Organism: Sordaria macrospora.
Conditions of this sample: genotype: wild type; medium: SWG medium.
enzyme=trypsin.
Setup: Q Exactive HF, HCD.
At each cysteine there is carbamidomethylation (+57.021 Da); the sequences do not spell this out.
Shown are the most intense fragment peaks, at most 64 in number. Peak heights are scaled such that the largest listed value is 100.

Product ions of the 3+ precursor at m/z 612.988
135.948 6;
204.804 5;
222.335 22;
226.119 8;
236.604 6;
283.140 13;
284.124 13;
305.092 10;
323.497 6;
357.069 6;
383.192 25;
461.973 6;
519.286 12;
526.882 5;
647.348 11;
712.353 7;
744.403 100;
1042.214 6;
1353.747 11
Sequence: PGEVIESPANVPQATATR [0.90]
Modified residues: none; Elemental formula: C78H129N23O28; Matched intensity: 68%; Bonds covered: 6 of 17; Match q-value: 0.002; Protein match: Myosin-1 (SMACR_05008, A0A8S8ZZM2)
Assigned peaks: 226.12 [int PQ], 283.14 [int PAN], 284.12 [b3], 383.19 [b4], 519.29 [y5], 647.35 [y6], 712.35 [b7], 744.40 [y7]